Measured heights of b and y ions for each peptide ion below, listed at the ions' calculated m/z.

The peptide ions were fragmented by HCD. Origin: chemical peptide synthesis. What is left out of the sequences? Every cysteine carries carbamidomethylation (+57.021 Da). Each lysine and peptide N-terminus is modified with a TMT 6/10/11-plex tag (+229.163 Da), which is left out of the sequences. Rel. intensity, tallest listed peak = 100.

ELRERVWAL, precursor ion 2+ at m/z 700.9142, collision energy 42
132.102 27 y1
203.139 24 y2
359.213 100 b1
379.224 9 b4^2
389.218 7 y3
457.274 49 b5^2
465.269 52 y7^2
472.297 39 b2
506.809 12 b6^2
521.811 63 y8^2
599.848 28 b7^2
628.398 15 b3
635.367 32 b8^2
757.441 26 b4
773.430 24 y6
929.532 10 y7
1042.616 20 y8

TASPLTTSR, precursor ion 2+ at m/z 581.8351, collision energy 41
175.119 73 y1
262.151 9 y2
331.218 38 b1
363.199 5 y3
402.255 28 b2
464.246 15 y4
489.287 100 b3
674.383 33 y6
699.424 51 b5
761.415 19 y7
800.472 19 b6
832.452 37 y8
901.519 4 b7

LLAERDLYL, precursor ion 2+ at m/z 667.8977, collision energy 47
132.102 7 y1
295.165 16 y2
343.254 100 b1
406.763 10 b5^2
456.338 84 b2
464.277 36 b6^2
520.819 2 b7^2
527.375 73 b3
656.418 40 b4
679.377 13 y5
808.420 4 y6
879.457 14 y7
992.541 12 y8

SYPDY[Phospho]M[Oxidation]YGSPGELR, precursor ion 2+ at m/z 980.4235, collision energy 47
175.119 55 y1
288.203 51 y2
317.202 100 b1
417.246 3 y3
474.267 5 y4
480.266 41 b2
571.320 37 y5
577.318 1 b3
658.352 5 y6
692.345 31 b4
715.373 7 y7
878.437 7 y8
935.375 5 b5

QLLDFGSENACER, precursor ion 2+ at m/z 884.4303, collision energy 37
175.119 45 y1
304.162 5 y2
358.229 86 b1
464.192 4 y3
471.313 100 b2
535.229 10 y4
584.397 24 b3
649.272 20 y5
699.424 74 b4
846.492 11 b5
865.347 5 y7
903.514 12 b6
922.368 16 y8
990.546 10 b7
1069.437 79 y9
1184.464 19 y10
1233.631 7 b9
1304.668 6 b10
1410.632 18 y12

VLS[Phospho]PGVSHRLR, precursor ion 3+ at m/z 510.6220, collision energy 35
175.119 29 y1
288.203 6 y2
291.185 5 y4^2
329.239 10 b1
334.701 11 y5^2
384.235 5 y6^2
412.746 2 y7^2
442.323 6 b2
444.304 2 y3
461.272 100 y8^2
581.363 3 y4
668.395 6 y5

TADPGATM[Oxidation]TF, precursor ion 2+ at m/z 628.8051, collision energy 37
166.086 10 y1
267.134 9 y2
331.218 6 b1
402.255 7 b2
517.282 100 b3
614.335 3 b4
671.356 37 b5
742.393 37 b6
843.441 16 b7
990.476 2 b8

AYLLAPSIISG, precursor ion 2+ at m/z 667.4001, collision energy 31
163.071 6 y2
276.155 6 y3
464.271 22 b2
573.324 7 y6
577.355 12 b3
690.439 42 b4
761.476 100 b5
945.561 26 b7
1058.645 18 b8

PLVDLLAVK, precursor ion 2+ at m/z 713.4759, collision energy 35
327.223 2 b1
376.276 91 y1
440.307 52 b2
475.344 37 y2
539.375 52 b3
546.381 52 y3
654.402 100 b4
659.465 39 y4
767.486 36 b5
772.549 63 y5
880.570 32 b6
887.576 47 y6
951.608 29 b7
986.645 17 y7
1050.676 17 b8
1099.729 5 y8

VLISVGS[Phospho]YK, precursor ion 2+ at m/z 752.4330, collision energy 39
329.239 100 b1
376.276 51 y1
442.323 94 b2
539.339 28 y2
555.407 52 b3
642.439 38 b4
741.507 9 b5
798.529 9 b6

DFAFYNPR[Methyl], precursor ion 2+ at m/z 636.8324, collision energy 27
189.135 27 y1
286.187 49 y2
345.197 100 b1
400.230 10 y3
492.266 36 b2
563.294 55 y4
710.362 83 y5
781.399 26 y6
873.434 42 b5
928.468 47 y7
987.477 71 b6
1084.530 7 b7

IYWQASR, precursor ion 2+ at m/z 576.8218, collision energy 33
175.119 100 y1
262.151 11 y2
333.188 11 y3
343.254 85 b1
461.247 12 y4
506.318 61 b2
647.326 28 y5
692.397 34 b3
810.389 77 y6
820.456 43 b4
891.493 31 b5
978.525 23 b6

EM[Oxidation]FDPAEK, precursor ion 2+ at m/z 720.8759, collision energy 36
359.213 15 b1
376.276 15 y1
505.318 6 y2
506.248 3 b2
576.355 3 y3
653.317 1 b3
673.408 100 y4
768.344 22 b4
788.435 5 y5
935.504 5 y6
936.433 1 b6
1065.476 2 b7
1082.539 1 y7

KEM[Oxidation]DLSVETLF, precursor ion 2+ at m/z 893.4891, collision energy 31
166.086 3 y1
279.170 7 y2
380.218 2 y3
509.261 1 y4
546.312 11 b5^2
587.428 3 b1
589.828 31 b6^2
639.362 30 b7^2
703.884 100 b8^2
716.471 3 b2
754.408 100 b9^2
810.950 29 b10^2
978.533 5 b4
1091.617 4 b5
1178.649 6 b6
1277.718 6 b7
1406.760 7 b8
1507.808 3 b9